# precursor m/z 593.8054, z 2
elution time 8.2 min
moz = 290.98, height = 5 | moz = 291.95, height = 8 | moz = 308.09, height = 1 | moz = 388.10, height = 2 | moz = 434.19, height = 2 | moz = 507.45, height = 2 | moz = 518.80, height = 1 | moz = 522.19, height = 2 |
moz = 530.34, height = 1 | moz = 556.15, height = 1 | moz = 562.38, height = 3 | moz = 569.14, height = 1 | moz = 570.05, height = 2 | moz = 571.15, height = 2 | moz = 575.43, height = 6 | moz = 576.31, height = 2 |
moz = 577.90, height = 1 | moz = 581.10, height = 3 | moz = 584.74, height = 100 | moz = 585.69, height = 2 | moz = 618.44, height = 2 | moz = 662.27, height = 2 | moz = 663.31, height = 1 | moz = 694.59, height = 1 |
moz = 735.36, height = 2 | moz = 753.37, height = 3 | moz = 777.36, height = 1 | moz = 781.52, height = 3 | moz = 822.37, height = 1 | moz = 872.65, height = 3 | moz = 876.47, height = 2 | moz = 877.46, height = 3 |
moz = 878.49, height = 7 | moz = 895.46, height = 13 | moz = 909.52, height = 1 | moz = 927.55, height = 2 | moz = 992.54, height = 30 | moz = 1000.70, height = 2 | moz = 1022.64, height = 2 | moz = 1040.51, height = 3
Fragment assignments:
| m/z | ion |
|---|---|
| 388.10 | b3-H2O |
| 434.19 | y3 |
| 584.74 | precursor-H2O²⁺ |
| 735.36 | b6-H2O |
| 753.37 | b6 |
| 781.52 | y6 |
| 877.46 | y7-H2O |
| 878.49 | y7-NH3 |
| 895.46 | y7 |
| 927.55 | b7 |
| 992.54 | y8 |
| 1040.51 | b8 |
Suggested sequence: [Carbamidomethyl]-HPNSFIC[Propionamide]LK
How sure: uncertain, 45%
Close rivals: H[Carbamidomethyl]PNSFIC[Propionamide]LK - uncertain, 45%
The fragments leave the site open.
Source protein: Mimecan (OGN, P20774)

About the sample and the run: Organism(s): Homo sapiens. Conditions of this sample: clinical group: normal disc. Cleaved with trypsin. Peptides were fragmented with CID and the spectra were recorded on LTQ Orbitrap Velos. Fragment masses are of low resolution, good to about 0.5 m/z.